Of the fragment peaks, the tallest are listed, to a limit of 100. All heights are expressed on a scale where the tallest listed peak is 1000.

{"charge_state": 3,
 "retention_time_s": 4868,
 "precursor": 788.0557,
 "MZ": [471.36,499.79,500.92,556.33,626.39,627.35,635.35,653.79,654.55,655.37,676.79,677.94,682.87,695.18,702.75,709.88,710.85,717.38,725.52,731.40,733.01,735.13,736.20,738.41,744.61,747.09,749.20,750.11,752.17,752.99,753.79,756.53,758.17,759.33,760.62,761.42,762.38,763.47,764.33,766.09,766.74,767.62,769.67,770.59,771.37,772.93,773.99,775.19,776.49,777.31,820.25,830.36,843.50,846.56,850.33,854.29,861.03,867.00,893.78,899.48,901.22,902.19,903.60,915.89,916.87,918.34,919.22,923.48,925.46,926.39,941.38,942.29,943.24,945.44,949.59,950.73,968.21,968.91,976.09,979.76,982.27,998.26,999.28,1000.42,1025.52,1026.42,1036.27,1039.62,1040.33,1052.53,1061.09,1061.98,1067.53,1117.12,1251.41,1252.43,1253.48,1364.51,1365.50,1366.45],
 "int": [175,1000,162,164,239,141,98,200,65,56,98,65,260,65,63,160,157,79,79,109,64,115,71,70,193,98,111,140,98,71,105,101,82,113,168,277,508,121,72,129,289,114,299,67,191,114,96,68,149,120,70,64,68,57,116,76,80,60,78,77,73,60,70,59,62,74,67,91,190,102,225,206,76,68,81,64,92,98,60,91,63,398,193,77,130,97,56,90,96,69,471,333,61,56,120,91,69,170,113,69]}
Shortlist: {"SLESFLDC(cam)SLVLPPTDAPSE(cam)K": 0.25, "SLESFLDC(cam)SLVLPPTD(cam)APSEK": 0.15, "something unlisted": 0.60}
Measured neutral mass: 2361.145 Da
Fragment ions for the first candidate: 499.79: y9^2, 998.26: y9, 682.87: b12^2, 626.39: b11^2, 999.28: y9+i, 1364.51: b12, 556.33: y10^2, 1251.41: b11, 1365.50: b12+i, 731.40: b13^2, 1252.43: b11+i, 923.48: b17^2, 1039.62: b9, 843.50: y15^2

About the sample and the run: Protease for the digest: trypsin. Which fragmentation method? CID. Expect fragment mass errors of up to 0.5 m/z.